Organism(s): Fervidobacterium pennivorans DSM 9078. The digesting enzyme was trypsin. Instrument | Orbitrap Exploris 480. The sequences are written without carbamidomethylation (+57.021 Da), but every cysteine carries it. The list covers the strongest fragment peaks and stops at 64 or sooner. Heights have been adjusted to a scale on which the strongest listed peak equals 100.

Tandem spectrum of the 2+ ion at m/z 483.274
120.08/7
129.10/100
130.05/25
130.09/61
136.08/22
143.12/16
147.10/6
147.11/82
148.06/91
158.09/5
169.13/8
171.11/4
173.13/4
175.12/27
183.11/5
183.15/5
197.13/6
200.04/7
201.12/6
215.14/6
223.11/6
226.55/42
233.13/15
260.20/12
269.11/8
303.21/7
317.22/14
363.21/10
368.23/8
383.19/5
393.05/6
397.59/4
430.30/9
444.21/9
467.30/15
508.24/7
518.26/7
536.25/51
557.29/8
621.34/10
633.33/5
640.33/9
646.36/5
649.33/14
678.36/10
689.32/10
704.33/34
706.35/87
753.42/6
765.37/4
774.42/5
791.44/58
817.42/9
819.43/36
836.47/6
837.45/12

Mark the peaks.
129.10 = y1-H2O | 130.09 = y1-NH3 | 136.08 = immonium Y | 143.12 = int IG-CO | 147.11 = y1 | 171.11 = int IG | 260.20 = y2 | 317.22 = y3 | 430.30 = y4 | 536.25 = b4 | 621.34 = a5 | 649.33 = b5 | 678.36 = a6 | 689.32 = b6-NH3 | 706.35 = b6 | 791.44 = a7 | 819.43 = b7

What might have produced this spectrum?
RYSEIGLK
Est. probability: 95%

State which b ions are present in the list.
b4, b5, b6 and b7.

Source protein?
Probable tRNA sulfurtransferase (thiI, H9UAT2), residues 8 to 15.

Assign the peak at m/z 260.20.
m/z: 260.20 | Ion: y2 | Description: the last 2 residues (LK), charge 1+

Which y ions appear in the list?
y1, y2, y3 and y4.